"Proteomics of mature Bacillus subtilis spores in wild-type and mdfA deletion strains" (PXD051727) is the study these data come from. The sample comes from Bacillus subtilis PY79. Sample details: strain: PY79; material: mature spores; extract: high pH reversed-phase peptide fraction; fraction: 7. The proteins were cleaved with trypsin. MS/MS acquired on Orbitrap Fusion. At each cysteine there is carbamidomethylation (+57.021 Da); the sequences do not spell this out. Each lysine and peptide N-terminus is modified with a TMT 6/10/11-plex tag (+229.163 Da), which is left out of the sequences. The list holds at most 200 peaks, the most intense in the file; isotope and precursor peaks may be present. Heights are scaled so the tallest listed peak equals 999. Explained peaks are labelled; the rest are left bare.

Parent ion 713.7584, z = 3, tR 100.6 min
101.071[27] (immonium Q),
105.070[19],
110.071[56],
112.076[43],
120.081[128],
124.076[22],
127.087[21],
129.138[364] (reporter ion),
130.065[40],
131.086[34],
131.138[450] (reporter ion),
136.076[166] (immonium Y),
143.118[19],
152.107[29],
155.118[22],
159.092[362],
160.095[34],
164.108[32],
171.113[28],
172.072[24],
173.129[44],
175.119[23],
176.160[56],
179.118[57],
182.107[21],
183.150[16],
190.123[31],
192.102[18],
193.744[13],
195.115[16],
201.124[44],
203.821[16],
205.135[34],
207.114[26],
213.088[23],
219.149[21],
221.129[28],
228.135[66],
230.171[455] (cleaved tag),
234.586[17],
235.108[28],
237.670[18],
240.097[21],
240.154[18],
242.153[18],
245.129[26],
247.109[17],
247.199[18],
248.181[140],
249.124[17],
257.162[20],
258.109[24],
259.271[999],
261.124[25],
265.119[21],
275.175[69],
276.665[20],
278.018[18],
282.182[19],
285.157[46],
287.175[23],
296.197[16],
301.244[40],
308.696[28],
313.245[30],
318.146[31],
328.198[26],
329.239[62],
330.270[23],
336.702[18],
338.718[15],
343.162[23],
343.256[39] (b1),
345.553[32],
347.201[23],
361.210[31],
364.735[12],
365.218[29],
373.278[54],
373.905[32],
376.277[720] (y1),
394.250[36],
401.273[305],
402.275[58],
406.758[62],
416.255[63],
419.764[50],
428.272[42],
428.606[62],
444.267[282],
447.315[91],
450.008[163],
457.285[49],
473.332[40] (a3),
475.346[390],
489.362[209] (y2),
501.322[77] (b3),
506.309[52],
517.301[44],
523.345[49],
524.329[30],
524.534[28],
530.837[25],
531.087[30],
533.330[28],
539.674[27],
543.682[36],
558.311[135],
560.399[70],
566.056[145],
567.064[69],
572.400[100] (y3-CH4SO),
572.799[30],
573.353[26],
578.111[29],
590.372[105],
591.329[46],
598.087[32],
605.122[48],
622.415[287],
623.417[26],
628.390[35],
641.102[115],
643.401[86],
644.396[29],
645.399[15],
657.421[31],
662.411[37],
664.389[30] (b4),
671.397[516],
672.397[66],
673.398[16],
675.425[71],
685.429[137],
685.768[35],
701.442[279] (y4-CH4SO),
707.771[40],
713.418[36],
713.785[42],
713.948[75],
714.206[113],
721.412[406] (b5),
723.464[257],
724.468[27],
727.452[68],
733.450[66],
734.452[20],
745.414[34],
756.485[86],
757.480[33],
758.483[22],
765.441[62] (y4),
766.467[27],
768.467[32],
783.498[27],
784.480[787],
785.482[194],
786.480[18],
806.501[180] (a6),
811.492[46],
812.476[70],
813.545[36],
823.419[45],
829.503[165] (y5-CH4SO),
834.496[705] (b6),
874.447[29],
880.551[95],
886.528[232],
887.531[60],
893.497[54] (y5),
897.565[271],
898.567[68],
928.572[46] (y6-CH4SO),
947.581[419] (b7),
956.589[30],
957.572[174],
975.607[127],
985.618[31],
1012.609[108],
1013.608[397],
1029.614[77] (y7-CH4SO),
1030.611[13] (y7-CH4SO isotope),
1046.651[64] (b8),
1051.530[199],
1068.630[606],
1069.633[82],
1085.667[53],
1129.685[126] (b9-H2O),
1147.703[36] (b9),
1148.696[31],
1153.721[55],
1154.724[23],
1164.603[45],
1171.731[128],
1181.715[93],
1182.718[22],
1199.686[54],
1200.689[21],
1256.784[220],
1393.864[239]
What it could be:
1. IGTYGLLVTVQEM[Oxidation]LK	90%
Modifications: oxidation on M13
Elemental formula: C92[13C]8H169N19[15N]2O27S
Calculated mass: 2138.2427 Da
Matched intensity: 28%
Bond coverage: 12 of 14
Protein match: Probable 3-hydroxyacyl-CoA dehydrogenase (fadN, O32178)
Location: 213-227
Organism: Bacillus subtilis
Order not shown by the fragments: G2-T3, E12-M13
Another precursor seems to contribute: VDNLIIGGGLAYTFVK/3 at m/z 713.42, with b2 444.267, y2 475.346, b3 558.311, y3 622.415, b4 671.397, y4 723.464, b5 784.480, y5 886.528, b6 897.565, y6 957.572, b9 1068.630, b10 1181.715